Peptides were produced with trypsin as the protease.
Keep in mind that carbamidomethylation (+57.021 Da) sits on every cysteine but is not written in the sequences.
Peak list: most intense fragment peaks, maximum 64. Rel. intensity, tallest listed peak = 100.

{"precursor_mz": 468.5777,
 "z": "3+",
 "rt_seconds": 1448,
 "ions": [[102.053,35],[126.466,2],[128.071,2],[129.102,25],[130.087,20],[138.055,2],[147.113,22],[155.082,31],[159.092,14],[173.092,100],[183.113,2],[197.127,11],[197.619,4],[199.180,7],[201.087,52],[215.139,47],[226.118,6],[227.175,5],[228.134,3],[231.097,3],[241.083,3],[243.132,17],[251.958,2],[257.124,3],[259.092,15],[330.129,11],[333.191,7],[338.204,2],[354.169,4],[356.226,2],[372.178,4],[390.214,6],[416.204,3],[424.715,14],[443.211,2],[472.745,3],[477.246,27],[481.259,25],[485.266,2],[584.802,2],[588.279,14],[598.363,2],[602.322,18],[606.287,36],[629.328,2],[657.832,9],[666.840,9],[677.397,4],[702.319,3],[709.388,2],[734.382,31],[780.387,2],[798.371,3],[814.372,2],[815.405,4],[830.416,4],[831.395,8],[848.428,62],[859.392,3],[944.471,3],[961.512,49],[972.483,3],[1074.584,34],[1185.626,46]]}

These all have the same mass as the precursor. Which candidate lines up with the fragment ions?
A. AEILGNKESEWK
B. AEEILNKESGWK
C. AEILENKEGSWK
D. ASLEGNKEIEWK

Choice B, AEEILNKESGWK.

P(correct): 99%
Ion assignments:
  129.102 y1-H2O
  130.087 y1-NH3
  147.113 y1
  159.092 imm(W)
  173.092 a2
  199.180 int. IL-CO
  201.087 b2
  215.139 int. EI-CO
  227.175 int. IL
  228.134 int. LN
  231.097 int. EE-CO
  241.083 int. EE-H2O
  243.132 int. EI
  259.092 int. EE
  330.129 b3
  333.191 y2
  354.169 int. EEI-H2O
  372.178 int. EEI
  390.214 y3
  416.204 y7-NH3^2
  424.715 y7^2
  443.211 b4
  472.745 y8-NH3^2
  477.246 y4
  481.259 y8^2
  588.279 y5-H2O
  602.322 y10^2
  606.287 y5
  657.832 y11-H2O^2
  666.840 y11^2
  734.382 y6
  830.416 y7-H2O
  831.395 y7-NH3
  848.428 y7
  944.471 y8-NH3
  961.512 y8
  1074.584 y9
  1185.626 y10-H2O